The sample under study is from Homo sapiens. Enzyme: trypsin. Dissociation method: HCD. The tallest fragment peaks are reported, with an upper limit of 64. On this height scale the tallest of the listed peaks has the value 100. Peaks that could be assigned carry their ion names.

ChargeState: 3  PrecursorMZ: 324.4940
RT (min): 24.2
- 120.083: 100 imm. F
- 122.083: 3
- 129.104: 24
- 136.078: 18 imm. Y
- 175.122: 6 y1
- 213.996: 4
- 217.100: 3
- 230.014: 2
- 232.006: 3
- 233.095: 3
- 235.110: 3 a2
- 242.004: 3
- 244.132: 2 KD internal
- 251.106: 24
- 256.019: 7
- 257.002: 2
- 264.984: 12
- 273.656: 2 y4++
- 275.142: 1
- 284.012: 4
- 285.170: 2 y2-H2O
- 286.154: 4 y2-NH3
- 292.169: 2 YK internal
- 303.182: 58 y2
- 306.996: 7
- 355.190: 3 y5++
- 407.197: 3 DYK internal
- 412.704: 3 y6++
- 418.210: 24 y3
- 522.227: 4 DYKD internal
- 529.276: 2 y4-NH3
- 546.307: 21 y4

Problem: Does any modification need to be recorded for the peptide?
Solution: No.

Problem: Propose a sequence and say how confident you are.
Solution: FDYKDQR - secure